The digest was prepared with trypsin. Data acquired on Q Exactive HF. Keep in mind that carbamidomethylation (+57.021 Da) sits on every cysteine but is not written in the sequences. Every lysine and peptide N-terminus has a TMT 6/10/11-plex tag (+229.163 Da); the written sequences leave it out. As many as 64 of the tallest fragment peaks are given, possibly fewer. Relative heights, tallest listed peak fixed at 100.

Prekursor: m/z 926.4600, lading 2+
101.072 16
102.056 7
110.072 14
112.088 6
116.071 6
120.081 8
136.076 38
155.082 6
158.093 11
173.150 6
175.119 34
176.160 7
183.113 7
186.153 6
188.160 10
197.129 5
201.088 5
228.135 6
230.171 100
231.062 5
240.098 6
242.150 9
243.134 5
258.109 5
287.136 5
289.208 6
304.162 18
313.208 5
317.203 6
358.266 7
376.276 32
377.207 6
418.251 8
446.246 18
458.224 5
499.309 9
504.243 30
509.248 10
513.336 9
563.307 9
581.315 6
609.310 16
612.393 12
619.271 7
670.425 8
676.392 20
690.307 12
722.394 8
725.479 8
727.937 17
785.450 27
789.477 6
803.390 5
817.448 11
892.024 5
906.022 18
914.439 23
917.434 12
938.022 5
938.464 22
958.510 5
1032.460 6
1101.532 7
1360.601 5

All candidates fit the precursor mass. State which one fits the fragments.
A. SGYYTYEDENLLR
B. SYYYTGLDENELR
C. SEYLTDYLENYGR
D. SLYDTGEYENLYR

Option C. How many b and y ions match? 2 for A, 2 for B, 9 for C and 2 for D.

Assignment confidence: 99%
Assigned peaks: 102.056 = imm(E), 112.088 = imm(R-NH3), 136.076 = imm(Y), 158.093 = y_1-NH3, 175.119 = y_1, 230.171 = cleaved tag, 289.208 = a_1, 317.203 = b_1, 418.251 = a_2, 446.246 = b_2, 509.248 = y_4, 581.315 = a_3, 609.310 = b_3, 722.394 = b_4, 914.439 = y_7, 938.464 = b_6, 1101.532 = b_7